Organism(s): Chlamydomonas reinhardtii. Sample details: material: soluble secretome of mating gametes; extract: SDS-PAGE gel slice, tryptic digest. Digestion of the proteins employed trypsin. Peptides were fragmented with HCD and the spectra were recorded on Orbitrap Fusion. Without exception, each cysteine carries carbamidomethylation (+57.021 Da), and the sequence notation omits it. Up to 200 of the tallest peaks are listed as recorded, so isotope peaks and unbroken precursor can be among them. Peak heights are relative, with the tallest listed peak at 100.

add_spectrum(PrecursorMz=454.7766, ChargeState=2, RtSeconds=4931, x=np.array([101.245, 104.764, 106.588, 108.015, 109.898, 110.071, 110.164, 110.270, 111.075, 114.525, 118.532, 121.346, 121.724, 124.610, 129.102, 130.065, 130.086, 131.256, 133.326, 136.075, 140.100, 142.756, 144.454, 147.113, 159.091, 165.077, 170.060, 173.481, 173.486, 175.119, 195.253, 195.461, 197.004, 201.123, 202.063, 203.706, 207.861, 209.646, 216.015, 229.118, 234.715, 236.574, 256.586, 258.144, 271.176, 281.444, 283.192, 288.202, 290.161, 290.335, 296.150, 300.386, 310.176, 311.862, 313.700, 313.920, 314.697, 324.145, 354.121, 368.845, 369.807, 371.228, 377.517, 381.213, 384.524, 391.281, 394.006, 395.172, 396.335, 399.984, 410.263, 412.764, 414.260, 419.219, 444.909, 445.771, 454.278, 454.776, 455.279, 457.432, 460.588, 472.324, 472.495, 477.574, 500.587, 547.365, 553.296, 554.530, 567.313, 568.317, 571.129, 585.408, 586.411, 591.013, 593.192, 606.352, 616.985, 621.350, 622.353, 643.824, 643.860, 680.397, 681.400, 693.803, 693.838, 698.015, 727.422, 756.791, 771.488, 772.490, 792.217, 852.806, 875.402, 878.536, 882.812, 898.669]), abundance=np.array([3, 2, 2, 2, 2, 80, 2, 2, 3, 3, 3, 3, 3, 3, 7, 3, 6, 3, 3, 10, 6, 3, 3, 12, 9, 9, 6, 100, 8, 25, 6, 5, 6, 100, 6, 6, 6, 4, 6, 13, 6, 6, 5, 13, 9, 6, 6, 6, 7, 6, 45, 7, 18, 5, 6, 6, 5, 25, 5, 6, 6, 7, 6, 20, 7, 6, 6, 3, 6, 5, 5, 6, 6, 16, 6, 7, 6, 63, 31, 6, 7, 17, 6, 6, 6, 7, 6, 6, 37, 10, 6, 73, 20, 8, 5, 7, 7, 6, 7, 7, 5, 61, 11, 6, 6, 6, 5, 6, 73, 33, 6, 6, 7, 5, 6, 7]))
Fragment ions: 175.119 [y1 +R]; 288.202 [y2 +L]; 472.324 [y4 +AI]; 585.408 [y5 +L]; 771.488 [y6 +W]; 324.145 [b2 +HW]; 621.350 [b5 +LAI]; 271.176 [y2-NH3]; 419.219 [b3-H2O]; 296.150 [a2]; 445.771 [precursor-H2O²⁺]; 454.776 [precursor²⁺]; 110.071 [immonium H]; 159.091 [immonium W]; 111.075 [immonium H+i]; 455.279 [precursor²⁺+i]; 586.411 [y5+i]; 772.490 [y6+i]
Peptide candidates:
#1 HWLAILR, probability 0.99
Modified residues: none | Molecular formula: C44H69N13O8 | Calculated mass: 907.5392 Da | Precursor error: -0.6 ppm | Bond coverage: 5 of 6 | Protein match: uracil phosphoribosyltransferase (CHLRE_11g467778v5, A0A2K3D7Z5) | Protein positions: 62-68 | Species: Chlamydomonas reinhardtii | Residues whose order the peaks leave open: A4-I5